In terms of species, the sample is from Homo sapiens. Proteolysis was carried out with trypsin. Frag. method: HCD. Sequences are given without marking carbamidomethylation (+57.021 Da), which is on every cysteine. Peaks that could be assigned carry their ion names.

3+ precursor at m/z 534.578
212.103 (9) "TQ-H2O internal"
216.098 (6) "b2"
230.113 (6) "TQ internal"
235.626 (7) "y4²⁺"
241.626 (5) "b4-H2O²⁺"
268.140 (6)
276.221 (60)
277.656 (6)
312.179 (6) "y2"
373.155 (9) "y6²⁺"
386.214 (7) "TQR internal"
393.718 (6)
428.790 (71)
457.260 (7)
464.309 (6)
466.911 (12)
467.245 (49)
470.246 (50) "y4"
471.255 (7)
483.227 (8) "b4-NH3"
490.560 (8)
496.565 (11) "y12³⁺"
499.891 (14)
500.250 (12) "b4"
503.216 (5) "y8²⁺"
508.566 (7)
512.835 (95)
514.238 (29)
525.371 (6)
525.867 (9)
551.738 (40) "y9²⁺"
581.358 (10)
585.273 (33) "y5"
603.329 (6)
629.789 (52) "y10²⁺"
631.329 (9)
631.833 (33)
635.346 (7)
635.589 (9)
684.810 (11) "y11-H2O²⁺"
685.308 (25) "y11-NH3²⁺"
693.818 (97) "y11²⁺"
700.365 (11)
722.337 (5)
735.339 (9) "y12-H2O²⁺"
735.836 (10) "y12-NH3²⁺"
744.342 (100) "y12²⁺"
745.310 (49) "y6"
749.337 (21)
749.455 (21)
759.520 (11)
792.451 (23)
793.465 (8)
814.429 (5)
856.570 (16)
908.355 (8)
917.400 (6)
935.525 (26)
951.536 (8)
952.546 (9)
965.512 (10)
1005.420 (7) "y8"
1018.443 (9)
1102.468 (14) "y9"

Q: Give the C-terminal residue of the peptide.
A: R, that is, arginine.

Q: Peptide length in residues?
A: Number of residues: 13.

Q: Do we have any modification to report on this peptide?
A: Yes. To be listed: carbamylation on the N-terminus.

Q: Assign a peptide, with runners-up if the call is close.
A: [Carbamyl]-ATQRPPYCDGTHR - very strong, 99%